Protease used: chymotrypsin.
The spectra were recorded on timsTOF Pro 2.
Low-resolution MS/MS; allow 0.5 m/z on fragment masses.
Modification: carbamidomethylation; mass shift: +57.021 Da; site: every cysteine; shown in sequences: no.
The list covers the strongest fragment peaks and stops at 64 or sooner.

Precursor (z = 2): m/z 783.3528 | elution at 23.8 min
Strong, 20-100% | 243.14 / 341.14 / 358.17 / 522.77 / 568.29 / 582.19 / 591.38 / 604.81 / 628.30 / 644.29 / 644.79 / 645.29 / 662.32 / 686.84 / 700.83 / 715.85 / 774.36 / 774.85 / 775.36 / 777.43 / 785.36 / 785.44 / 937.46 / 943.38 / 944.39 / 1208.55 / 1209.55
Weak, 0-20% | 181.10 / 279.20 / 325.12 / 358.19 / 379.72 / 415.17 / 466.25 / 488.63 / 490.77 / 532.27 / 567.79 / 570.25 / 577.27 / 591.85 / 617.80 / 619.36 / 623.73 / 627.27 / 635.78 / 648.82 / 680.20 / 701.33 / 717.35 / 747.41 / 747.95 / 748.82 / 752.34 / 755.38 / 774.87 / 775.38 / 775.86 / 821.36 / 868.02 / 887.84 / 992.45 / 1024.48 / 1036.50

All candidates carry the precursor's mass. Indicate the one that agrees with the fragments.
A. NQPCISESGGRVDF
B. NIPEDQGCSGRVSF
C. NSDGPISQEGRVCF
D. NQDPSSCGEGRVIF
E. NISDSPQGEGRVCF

The answer is D.

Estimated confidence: firm, 99%
Peaks accounted for: 243.14 b2, 279.20 y2, 341.14 b3-17, 358.17 b3, 591.38 y5, 604.81 y11^2, 644.29 b12^2, 662.32 y12^2, 700.83 b13^2, 774.36 prec-18^2, 777.43 y7, 937.46 y8, 1024.48 y9, 1208.55 y11, 1209.55 y11 iso1